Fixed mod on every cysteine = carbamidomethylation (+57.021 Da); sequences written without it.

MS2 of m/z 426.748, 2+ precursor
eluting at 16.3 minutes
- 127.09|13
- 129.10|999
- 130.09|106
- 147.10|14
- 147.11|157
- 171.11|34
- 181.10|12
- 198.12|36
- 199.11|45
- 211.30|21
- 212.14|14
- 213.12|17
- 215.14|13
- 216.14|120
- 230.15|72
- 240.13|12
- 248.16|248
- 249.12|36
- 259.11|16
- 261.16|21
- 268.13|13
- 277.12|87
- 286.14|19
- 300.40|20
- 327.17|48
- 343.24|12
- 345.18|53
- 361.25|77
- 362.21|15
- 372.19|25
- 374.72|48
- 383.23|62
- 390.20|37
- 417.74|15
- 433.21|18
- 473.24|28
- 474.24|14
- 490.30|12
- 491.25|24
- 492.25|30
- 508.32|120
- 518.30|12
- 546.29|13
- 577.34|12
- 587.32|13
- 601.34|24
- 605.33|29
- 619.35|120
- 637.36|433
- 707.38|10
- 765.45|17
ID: SKEFLTK - 99%
Chemical formula: C39H65N9O12 | Cleavages seen: 6 of 6 | Source protein: Cyclic GMP-AMP synthase (CGAS, Q8N884) | Taxon: Homo sapiens | Residues whose order the peaks leave open: none
Marked peaks:
y1: 147.11
y2: 248.16
y3: 361.25
y4: 508.32
y5: 637.36
y6: 765.45
y6(2+): 383.23
b2: 216.14
b3: 345.18
b4: 492.25
b5: 605.33
y1-18: 129.10
y1-17: 130.09
y2-18: 230.15
y3-18: 343.24
y4-18: 490.30
y5-18: 619.35
y6-17(2+): 374.72
b2-18: 198.12
b2-17: 199.11
b3-18: 327.17
b4-18: 474.24
b5-18: 587.32
a5: 577.34
parent-18(2+): 417.74
internal LT: 215.14
internal EF-28: 249.12
internal EF-18: 259.11
internal FL: 261.16
internal EF: 277.12
internal FLT: 362.21
internal EFL-18: 372.19
internal EFL: 390.20
internal EFLT: 491.25

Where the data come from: Material from Homo sapiens was analysed. The proteins had been digested by trypsin. Mass spectrometer: Q Exactive. Fragmentation method: HCD.